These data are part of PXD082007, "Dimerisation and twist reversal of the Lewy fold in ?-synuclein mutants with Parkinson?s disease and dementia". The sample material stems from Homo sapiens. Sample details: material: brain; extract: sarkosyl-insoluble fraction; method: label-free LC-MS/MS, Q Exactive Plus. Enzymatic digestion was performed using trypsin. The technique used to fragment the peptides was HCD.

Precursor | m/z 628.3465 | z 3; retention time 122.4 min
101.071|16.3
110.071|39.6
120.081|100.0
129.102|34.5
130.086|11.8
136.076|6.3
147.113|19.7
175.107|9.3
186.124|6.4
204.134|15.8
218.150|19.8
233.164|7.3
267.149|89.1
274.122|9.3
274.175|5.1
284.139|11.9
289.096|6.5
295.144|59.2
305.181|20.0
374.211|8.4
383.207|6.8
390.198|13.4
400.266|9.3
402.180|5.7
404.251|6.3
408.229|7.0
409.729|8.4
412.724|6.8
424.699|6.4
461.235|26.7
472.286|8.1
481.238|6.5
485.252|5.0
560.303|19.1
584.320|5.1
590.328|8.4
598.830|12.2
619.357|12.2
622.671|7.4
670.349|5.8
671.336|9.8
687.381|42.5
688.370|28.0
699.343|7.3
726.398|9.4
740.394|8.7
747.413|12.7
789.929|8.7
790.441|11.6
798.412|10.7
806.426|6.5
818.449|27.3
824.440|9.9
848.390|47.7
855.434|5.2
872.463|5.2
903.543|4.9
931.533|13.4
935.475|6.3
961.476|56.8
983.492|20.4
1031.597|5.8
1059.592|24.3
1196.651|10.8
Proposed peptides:
* RLTTFQALQHPWVTGK, very high, 99%
Modifications: none | Calculated monoisotopic mass: 1882.0214 Da | Cleavages seen: 13 of 15 | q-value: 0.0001 | Protein's organism: Homo sapiens | Observed mass: 1882.018 Da | Stretches of unproven order: R1-T3
Fragment ions:
101.071: immonium Q
110.071: immonium H
120.081: immonium F
129.102: y1-H2O
130.086: y1-NH3
147.113: y1
186.124: b3++
204.134: y2
284.139: int PW
305.181: y3
374.211: b6++
383.207: int PWV
404.251: y4
409.729: b7++
412.724: y7++
472.286: b4
560.303: y10-NH3++
590.328: y5
598.830: b10++
619.357: b5
622.671: prec-NH3+++
670.349: y6-NH3
687.381: y6
740.394: b12++
747.413: b6
789.929: b13++
798.412: y14-H2O++
806.426: y7-H2O
818.449: b7
824.440: y7
903.543: a8
931.533: b8
935.475: y8-NH3
1031.597: a9
1059.592: b9
1196.651: b10